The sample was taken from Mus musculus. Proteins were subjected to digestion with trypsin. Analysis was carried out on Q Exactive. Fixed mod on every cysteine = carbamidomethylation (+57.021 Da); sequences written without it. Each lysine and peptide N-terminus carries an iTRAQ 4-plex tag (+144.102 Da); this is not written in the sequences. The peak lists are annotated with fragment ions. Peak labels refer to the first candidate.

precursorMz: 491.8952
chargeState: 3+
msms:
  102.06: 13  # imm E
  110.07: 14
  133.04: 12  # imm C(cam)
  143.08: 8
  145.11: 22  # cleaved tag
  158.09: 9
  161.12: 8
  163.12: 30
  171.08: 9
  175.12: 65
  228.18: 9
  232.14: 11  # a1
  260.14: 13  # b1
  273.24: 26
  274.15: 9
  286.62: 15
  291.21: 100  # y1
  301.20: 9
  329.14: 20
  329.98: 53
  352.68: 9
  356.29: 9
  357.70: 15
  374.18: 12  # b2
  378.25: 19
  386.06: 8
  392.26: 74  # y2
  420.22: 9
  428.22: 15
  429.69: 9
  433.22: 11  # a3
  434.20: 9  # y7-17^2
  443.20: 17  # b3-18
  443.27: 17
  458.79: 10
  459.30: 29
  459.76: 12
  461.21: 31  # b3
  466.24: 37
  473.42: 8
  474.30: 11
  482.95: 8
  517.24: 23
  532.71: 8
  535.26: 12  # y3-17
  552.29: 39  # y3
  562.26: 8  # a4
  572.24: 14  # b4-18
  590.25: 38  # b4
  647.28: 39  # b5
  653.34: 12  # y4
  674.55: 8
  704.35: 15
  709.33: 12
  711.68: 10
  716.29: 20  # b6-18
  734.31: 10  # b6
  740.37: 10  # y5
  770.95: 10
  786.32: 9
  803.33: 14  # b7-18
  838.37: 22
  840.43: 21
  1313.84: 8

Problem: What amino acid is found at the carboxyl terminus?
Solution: Residue: lysine (K).

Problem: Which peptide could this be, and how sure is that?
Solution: DNSEGSSTCTK
Certainty: 99%
Also possible: none in contention

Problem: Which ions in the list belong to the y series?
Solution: y1, y2, y3, y4 and y5.

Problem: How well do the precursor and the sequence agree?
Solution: Compared with the calculated m/z (491.8958), the error amounts to -1.3 ppm.